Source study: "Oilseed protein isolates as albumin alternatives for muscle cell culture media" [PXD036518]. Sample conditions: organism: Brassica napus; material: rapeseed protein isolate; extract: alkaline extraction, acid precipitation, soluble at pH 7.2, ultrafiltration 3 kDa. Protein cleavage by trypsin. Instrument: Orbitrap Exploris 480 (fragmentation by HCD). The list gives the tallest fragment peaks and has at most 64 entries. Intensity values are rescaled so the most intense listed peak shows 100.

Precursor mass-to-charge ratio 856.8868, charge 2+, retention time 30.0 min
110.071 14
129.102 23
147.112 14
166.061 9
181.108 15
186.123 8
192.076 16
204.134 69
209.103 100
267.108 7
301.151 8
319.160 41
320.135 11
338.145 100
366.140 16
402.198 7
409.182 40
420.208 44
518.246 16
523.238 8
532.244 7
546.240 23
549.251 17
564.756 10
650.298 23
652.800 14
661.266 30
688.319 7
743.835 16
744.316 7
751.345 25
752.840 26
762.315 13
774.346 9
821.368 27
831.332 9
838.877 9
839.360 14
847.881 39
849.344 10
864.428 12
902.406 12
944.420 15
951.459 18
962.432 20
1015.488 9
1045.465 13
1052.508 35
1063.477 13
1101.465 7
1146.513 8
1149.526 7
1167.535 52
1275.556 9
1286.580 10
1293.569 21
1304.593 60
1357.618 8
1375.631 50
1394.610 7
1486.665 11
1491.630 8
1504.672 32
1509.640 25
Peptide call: AHEAHDTSLTTETN[Deamidated]GK
Match probability: 99%
Mass error: -3.4 ppm
Bond coverage: 15 of 15
Labelled peaks: b2 (209.103), b3 (338.145), y2 (204.134), y12 (1304.593), y11 (1167.535), y13 (1375.631), y4 (420.208), y3 (319.160), b4 (409.182), precursor-H2O++ (847.881), y10 (1052.508), y14 (1504.672), b6 (661.266), y15++ (821.368), y14++ (752.840), b14 (1509.640), y7 (751.345), b5 (546.240), y6 (650.298), y1-H2O (129.102), b12 (1293.569), b9 (962.432), y9 (951.459), y5 (549.251), y10-NH3++ (518.246), y14-H2O++ (743.835), a2 (181.108), b9-H2O (944.420), y12++ (652.800), immonium H (110.071), y1 (147.112), b10-H2O (1045.465), b7 (762.315), b10 (1063.477), y8 (864.428), b3-H2O (320.135), y14-H2O (1486.665), y12-H2O (1286.580), b8 (849.344), b12-H2O (1275.556), b8-H2O (831.332), b11-H2O (1146.513), y2-H2O (186.123), b10-H2O++ (523.238), y3-H2O (301.151), b14-H2O (1491.630), y13-H2O (1357.618), y11-H2O (1149.526), b10++ (532.244), b13 (1394.610), y4-H2O (402.198), internal HE (267.108), y13++ (688.319)